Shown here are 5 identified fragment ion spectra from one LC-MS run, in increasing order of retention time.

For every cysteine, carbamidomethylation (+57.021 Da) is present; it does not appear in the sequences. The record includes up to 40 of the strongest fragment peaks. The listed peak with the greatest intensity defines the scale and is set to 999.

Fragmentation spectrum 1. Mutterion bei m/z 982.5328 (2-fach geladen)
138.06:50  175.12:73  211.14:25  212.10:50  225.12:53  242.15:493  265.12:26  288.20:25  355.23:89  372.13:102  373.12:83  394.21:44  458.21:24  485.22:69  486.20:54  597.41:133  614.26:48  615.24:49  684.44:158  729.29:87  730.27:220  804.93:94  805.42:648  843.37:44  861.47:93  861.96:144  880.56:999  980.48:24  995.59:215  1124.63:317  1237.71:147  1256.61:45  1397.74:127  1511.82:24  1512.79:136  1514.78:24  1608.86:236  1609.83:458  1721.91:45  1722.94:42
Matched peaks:
175.12,y1
211.14,int LP
225.12,b2-17
242.15,b2
288.20,y2
355.23,b3
373.12,int PN(deam)C
486.20,int LPN(deam)C
597.41,y5
615.24,int PN(deam)CIE
684.44,y6
730.27,int PN(deam)CIED
805.42,y14^2
861.96,y15^2
880.56,y8
995.59,y9
1124.63,y10
1237.71,y11
1397.74,y12
1512.79,y13
1609.83,y14
Leading candidate: LQLPN(deam)CIEDPVSPIVLR - 99%
Monoisotopic mass: 1963.0448 Da; Precursor error: +3.2 ppm; Protein's organism: Homo sapiens

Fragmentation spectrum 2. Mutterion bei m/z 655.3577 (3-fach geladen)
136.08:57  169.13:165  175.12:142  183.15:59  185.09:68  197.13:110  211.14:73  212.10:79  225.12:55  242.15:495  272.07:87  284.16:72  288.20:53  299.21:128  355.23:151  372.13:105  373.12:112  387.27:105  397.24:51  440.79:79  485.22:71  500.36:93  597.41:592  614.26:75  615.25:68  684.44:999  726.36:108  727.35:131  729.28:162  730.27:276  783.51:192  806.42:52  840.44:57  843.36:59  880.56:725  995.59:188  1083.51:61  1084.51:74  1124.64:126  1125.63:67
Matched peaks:
169.13,int PV-28
175.12,y1
183.15,int LP-28
185.09,int SP
197.13,int PV
211.14,int LP
225.12,b2-17
242.15,b2
284.16,int PVS
288.20,y2
299.21,y5^2
355.23,b3
373.12,int PN(deam)C
387.27,y3
397.24,int VSPI
440.79,y8^2
500.36,y4
597.41,y5
684.44,y6
727.35,b6
730.27,int PN(deam)CIED
783.51,y7
840.44,b7
880.56,y8
995.59,y9
1084.51,b9
1124.64,y10
Leading candidate: LQLPN(deam)CIEDPVSPIVLR - 90%; else LQLPNCIEDPVSPIVLR at M+1 - 10%
Monoisotopic mass: 1963.0448 Da; Precursor error: +3.3 ppm; Protein's organism: Homo sapiens

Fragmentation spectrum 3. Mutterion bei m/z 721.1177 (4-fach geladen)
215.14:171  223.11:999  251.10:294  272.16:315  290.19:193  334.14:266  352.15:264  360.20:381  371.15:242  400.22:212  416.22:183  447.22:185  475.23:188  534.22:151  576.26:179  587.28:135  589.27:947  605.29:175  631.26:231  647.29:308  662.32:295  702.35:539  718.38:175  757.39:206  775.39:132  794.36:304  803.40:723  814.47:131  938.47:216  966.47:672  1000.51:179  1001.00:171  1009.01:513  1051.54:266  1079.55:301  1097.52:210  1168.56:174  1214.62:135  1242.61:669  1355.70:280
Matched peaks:
215.14,int TI
223.11,a2
251.10,b2
272.16,int ITG
334.14,b3-18
352.15,b3
360.20,y3
371.15,int PGTD
400.22,int TGLQ
447.22,b4-18
475.23,y4
534.22,int PGTDY
589.27,y5
605.29,b6-18
662.32,int PGTDYK
702.35,y6
718.38,b7-18
803.40,y7
966.47,y8
1000.51,b10-18
1009.01,y17^2
1079.55,y9
1242.61,y10
1355.70,y11
Leading candidate: SYTITGLQPGTDYKIYLYTLNDNAR at M+1 - 90%
Monoisotopic mass: 2879.4341 Da; Protein's organism: Homo sapiens

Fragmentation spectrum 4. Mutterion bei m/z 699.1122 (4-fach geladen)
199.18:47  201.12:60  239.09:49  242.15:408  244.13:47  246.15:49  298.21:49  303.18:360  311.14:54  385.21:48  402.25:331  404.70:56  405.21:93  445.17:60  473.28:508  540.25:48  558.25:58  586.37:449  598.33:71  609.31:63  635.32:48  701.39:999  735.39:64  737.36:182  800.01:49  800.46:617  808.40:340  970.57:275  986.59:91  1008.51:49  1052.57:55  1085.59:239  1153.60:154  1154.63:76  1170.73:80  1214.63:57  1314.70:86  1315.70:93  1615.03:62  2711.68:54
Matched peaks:
201.12,int LS
242.15,b2
246.15,y2
303.18,y3
311.14,int YF
402.25,y4
405.21,b3
473.28,y5
586.37,y6
598.33,y12-18^2
609.31,b5
701.39,y7
737.36,b6
800.46,y8
808.40,b7
970.57,y10
1008.51,b9
1085.59,y11
1314.70,y13
1315.70,y13 M+1
Leading candidate: LQYFGQALSGGQDLTQDGLVDLAVGAR at M+1 - 90%
Monoisotopic mass: 2791.4141 Da; Protein's organism: Homo sapiens

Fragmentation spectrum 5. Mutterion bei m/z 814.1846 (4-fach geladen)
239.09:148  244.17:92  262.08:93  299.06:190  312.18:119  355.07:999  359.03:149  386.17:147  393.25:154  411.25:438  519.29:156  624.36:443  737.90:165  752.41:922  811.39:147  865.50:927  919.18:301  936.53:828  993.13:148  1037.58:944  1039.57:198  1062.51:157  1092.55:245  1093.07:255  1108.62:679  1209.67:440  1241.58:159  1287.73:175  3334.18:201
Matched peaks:
312.18,y2
386.17,b4
411.25,y3
519.29,y9^2
624.36,y5
752.41,y6
865.50,y7
936.53,y8
1037.58,y9
1092.55,y19^2
1108.62,y10
1209.67,y11
Leading candidate: SSNPLSLLASVHQLQGFTYTATAIQNVVHR at M+1 - 90%
Monoisotopic mass: 3251.7051 Da; Protein's organism: Homo sapiens

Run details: Derived from Homo sapiens. The study asks which proteins human primary monocyte-derived macrophages secrete in extracellular vesicles during influenza A virus infection. Vesicles were isolated from macrophage culture supernatants and analysed by LC-MS/MS. Conditions of this sample: material: extracellular vesicles from monocyte-derived macrophages. Protein digestion was performed with trypsin. The data were collected using HCD fragmentation.